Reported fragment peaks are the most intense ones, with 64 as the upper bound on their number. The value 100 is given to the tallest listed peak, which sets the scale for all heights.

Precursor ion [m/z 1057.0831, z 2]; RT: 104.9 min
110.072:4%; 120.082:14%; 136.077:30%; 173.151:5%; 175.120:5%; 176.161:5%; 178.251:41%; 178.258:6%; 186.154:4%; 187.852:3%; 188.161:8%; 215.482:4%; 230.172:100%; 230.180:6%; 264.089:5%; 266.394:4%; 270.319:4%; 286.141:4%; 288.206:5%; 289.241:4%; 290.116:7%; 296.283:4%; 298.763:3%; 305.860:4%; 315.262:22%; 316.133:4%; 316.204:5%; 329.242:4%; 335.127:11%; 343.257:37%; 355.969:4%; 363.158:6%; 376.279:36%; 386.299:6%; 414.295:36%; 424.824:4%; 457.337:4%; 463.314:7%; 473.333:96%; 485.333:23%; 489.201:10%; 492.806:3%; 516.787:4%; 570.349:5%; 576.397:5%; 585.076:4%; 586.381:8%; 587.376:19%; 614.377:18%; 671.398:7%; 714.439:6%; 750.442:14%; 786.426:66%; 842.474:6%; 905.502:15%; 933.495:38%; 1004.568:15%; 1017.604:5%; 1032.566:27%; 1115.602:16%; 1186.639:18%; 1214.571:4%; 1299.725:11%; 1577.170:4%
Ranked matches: {"(tmt)-LAAEGDFVM(ox)AIYNPK(tmt)": 0.99}
Modifications: a TMT 6/10/11-plex tag on the N-terminus, oxidation on M9 and a TMT 6/10/11-plex tag on K15 | Monoisotopic mass: 2112.1331 Da | Precursor error: +8.8 ppm | Matched intensity: 75% | Cleavages seen: 12 of 14 | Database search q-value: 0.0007 | Taxon: Desulfitobacterium hafniense | Measured neutral mass: 2112.152 Da | Stretches of unproven order: M9-I11
Peak identities:
| m/z | ion |
|---|---|
| 230.17 | tag ion |
| 473.33 | y2 |
| 786.43 | b6 |
| 933.50 | b7 |
| 343.26 | b1 |
| 414.30 | b2 |
| 376.28 | y1 |
| 136.08 | imm Y |
| 1032.57 | b8 |
| 485.33 | b3 |
| 315.26 | a1 |
| 587.38 | y3 |
| 614.38 | b4 |
| 1186.64 | b10-CH4SO |
| 1115.60 | b9-CH4SO |
| 1004.57 | a8 |
| 905.50 | a7 |
| 750.44 | y4 |
| 120.08 | imm F |
| 1299.73 | b11-CH4SO |
| 586.38 | a4 |
| 671.40 | b5 |
| 386.30 | a2 |
| 1017.60 | y7-CH4SO |
| 570.35 | y3-NH3 |
| 457.34 | a3 |

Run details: Sampled organism(s): Desulfitobacterium hafniense DCB-2. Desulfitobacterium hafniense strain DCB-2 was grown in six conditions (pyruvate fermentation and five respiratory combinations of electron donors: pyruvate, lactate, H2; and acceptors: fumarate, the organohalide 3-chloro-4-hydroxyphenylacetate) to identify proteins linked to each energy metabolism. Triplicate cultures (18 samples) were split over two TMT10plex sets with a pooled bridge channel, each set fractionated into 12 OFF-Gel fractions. Experimental condition: strain: DCB-2; material: cells; extract: OFF-Gel peptide fraction; fraction: 01. The enzyme used for digestion was trypsin. MS/MS on Orbitrap Fusion Lumos, fragmentation by HCD.